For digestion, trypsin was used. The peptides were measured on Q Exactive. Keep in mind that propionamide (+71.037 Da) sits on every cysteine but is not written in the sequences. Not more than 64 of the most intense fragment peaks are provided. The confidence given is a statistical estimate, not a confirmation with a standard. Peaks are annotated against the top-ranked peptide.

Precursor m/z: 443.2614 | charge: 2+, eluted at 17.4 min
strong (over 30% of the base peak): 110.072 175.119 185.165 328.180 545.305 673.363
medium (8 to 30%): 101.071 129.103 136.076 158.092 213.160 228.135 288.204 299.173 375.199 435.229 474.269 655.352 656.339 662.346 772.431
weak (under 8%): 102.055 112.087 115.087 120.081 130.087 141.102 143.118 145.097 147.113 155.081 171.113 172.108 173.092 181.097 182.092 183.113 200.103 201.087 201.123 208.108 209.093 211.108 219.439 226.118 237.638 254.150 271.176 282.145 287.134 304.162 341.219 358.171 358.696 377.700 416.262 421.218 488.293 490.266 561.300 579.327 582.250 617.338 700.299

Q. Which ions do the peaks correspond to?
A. 673.363 y6; 185.165 a2; 545.305 y5; 175.119 y1; 328.180 y6-H2O(2+); 375.199 y3; 474.269 y4; 656.339 y6-NH3; 772.431 y7; 213.160 b2; 101.071 Imm-Q; 655.352 y6-H2O; 228.135 internal-VQ; 158.092 y1-NH3; 299.173 internal-VQA; 304.162 y2; 358.171 y3-NH3; 171.113 internal-AV; 143.118 internal-AV-CO; 200.103 internal-QA; 287.134 y2-NH3; 341.219 b3; 201.087 internal-AE; 172.108 internal-QA-CO; 112.087 Imm-R-NH3; 173.092 internal-AE-CO; 102.055 Imm-E; 237.638 y4(2+)

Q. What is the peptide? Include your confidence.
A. IVQAVAER
Est. probability: 99%

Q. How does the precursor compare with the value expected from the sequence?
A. We calculate m/z 443.2613, so the error is +0.3 ppm.

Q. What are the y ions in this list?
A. y1, y2, y3, y4, y5, y6 and y7.

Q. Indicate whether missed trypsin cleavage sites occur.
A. It has none.